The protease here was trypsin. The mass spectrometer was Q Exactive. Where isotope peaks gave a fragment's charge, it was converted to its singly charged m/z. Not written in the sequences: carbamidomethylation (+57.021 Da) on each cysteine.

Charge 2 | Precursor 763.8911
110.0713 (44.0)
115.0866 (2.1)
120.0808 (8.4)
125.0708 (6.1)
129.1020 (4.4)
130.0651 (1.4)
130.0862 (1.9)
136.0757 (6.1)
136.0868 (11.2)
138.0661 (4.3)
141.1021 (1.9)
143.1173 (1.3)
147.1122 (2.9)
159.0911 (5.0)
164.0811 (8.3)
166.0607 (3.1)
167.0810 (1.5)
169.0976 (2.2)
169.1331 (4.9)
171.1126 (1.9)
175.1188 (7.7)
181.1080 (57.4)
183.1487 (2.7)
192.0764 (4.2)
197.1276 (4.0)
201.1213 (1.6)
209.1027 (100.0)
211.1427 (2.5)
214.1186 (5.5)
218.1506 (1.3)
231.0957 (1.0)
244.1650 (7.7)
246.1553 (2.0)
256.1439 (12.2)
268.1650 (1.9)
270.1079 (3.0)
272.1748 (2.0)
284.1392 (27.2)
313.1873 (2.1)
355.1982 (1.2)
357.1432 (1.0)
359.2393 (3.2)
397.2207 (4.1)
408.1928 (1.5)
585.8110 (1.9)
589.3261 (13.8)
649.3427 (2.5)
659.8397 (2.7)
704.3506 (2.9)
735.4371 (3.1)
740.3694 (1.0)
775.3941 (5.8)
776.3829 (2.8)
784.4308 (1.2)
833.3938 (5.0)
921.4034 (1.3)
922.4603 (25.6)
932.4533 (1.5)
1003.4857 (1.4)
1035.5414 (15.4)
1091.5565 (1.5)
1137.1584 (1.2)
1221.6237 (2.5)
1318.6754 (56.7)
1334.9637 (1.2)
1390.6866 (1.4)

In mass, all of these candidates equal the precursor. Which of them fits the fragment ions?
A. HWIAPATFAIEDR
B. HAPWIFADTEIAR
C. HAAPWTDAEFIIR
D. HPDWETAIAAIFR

Answer: B
Count the b and y ions that match: 2 for A, 12 for B, 4 for C and 2 for D.

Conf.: 0.99
Labelled peaks: 110.07 = imm. H, 120.08 = imm. F, 141.10 = internal-AP-CO, 159.09 = imm. W, 169.10 = internal-AP, 175.12 = y1, 181.11 = a2, 209.10 = b2, 231.10 = internal-TE, 246.16 = y2, 256.14 = internal-PW-CO, 284.14 = internal-PW, 359.24 = y3, 397.22 = internal-PWI, 589.33 = y5, 659.84 = y11^2, 704.35 = y6, 775.39 = y7, 922.46 = y8, 1035.54 = y9, 1221.62 = y10, 1318.68 = y11